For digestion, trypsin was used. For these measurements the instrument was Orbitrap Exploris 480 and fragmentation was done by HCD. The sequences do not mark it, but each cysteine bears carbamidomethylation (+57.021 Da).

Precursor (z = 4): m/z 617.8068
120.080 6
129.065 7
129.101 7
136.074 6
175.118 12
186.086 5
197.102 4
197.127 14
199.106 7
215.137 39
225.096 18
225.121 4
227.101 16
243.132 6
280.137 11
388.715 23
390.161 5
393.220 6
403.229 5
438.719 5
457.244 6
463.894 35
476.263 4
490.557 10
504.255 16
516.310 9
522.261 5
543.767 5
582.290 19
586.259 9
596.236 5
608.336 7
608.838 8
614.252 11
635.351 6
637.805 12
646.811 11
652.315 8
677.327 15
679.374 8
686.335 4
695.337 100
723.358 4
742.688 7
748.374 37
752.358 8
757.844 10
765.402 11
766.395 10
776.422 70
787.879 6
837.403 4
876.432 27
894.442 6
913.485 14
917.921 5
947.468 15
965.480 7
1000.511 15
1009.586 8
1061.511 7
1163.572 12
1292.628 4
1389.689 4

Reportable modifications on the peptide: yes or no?
No modification to report.

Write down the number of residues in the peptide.
A total of 21 residues.

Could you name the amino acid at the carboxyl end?
R, that is, arginine.

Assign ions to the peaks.
y11++ 695.337; y6 776.422; a2 215.137; b7-H2O 748.374; y11+++ 463.894; b8-H2O 876.432; y6++ 388.715; y9++ 582.290; int. SH 225.096; int. PE 227.101; b5-H2O 504.255; y8 1000.511; b9-H2O 947.468; y7 913.485; y1 175.118; y9 1163.572; y10-H2O++ 637.805; int. PEYSH 614.252; y10++ 646.811; int. AAH 280.137; y4 516.310; y12++ 752.358; y5 679.374; y19+++ 742.688; b9 965.480; int. PE-CO 199.106; b10-H2O 1061.511; b6 635.351; b2 243.132; int. IAAH 393.220; immonium Y 136.074; y13++ 787.879; y7++ 457.244; b8 894.442; b5 522.261; int. PEY 390.161; b8-H2O++ 438.719; int. AN 186.086; y3 403.229; b2-H2O 225.121; y11-H2O++ 686.335; y10 1292.628; int. SH-CO 197.102

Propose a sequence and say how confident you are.
EIAAHLMQANPEYSHPYLVER
Confidence: 0.99

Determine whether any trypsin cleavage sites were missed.
None present.

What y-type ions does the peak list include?
y1, y3, y4, y5, y6, y7, y8, y9, y10, y11, y12, y13 and y19.

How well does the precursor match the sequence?
Using the theoretical m/z of 617.8061, one obtains an error of +1.1 ppm.